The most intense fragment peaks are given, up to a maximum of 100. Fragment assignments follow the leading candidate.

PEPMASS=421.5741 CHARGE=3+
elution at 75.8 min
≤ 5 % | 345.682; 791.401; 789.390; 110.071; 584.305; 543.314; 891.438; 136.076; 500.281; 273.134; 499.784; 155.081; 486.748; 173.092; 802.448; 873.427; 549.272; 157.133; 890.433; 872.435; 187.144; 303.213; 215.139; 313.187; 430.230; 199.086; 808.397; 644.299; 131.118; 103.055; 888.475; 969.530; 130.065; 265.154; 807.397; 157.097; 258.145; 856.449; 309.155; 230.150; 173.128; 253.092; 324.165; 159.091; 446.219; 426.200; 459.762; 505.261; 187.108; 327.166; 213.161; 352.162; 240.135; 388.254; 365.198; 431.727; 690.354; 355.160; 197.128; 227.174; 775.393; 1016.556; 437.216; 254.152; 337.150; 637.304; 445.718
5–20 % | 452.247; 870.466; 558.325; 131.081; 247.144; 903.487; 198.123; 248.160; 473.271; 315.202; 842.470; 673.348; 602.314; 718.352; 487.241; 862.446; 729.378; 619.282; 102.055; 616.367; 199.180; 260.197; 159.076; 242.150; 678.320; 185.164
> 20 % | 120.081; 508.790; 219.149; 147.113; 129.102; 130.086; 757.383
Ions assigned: 147.113: y1 +K; 260.197: y2 +L; 388.254: y4 +GA; 802.448: y7 +ERE; 903.487: y8 +T; 452.247: y8 2+; 508.790: y9 2+ +L; 558.325: y10 2+ +V; 247.144: b2 +FV; 129.102: y1-H2O; 130.086: y1-NH3; 499.784: y9-H2O 2+; 365.198: b6-NH3 2+; 219.149: a2; 185.164: VL-CO internal; 187.144: LT-CO internal; 197.128: LT-H2O internal; 213.161: VL internal; 215.139: LT internal; 242.150: GAL internal; 500.281: LTER internal; 102.055: immonium E; 120.081: immonium F
First choice: FVLTEREGALK
Assignment confidence: 0.99
Modifications: none | Formula: C57H95N15O17 | Monoisotopic mass: 1261.7030 Da | Mass error: -2.0 ppm | Matched intensity: 56% | Protein's organism: Homo sapiens | Observed mass: 1261.700 Da

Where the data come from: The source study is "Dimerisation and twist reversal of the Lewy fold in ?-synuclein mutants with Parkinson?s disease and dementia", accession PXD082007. The analysed material came from Homo sapiens. Conditions of this sample: material: brain; extract: sarkosyl-insoluble fraction; method: label-free LC-MS/MS, Q Exactive Plus. The peptides come from proteins digested with trypsin. These are HCD spectra.